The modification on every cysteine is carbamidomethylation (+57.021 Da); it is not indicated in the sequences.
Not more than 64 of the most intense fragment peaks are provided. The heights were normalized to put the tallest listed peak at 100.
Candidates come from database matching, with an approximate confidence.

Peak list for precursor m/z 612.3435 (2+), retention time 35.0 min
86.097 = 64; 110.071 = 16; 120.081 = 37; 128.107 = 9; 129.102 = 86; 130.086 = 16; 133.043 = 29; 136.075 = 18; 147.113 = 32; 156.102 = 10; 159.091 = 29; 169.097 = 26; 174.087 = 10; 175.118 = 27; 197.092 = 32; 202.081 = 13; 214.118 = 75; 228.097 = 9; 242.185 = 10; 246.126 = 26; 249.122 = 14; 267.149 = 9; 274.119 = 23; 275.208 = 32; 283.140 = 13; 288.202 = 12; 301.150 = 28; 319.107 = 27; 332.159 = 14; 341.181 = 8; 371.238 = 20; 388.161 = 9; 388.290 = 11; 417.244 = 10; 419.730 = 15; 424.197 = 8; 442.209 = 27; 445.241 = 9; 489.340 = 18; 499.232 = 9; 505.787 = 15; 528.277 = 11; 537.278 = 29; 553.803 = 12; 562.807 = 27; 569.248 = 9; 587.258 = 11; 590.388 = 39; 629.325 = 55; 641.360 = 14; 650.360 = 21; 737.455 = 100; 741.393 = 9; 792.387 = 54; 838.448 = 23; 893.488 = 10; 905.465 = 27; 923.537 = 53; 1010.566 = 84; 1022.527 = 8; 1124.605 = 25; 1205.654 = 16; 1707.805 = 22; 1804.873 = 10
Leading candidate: VNSWFTTIKK
Estimated confidence: secure
Mods: none; Order not fixed by the main ion series: none
Peak labels: imm(L/I) 86.097, imm(F) 120.081, y(1)-H2O 129.102, y(1)-NH3 130.086, y(1) 147.113, imm(W) 159.091, internal NS-CO 174.087, b(2)-NH3 197.092, internal NS 202.081, b(2) 214.118, internal IK 242.185, internal FT 249.122, internal SW 274.119, y(2) 275.208, b(3)-H2O 283.140, b(3) 301.150, internal NSW 388.161, y(3) 388.290, y(4) 489.340, y(8)++ 505.787, y(9)-H2O++ 553.803, y(9)++ 562.807, y(5) 590.388, y(6) 737.455, y(7) 923.537, y(8) 1010.566, y(9) 1124.605
Looks chimeric with: VKGENIPPSDEEKEEILYQAR, 4+, precursor 611.81. Ions: y(1) 175.118, b(5) 528.277, y(4) 537.278, b(6) 641.360, y(5) 650.360

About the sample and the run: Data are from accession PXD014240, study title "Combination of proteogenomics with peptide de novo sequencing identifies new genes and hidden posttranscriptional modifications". The sample derives from Sordaria macrospora. Sample conditions: strain: R19027 (wild type); genotype: wild type; genome: PRJNA391581; material: mycelium; time: 7 days; medium: BMM liquid medium; method: trypsin digestion, pH 8. Digestion was done with trypsin.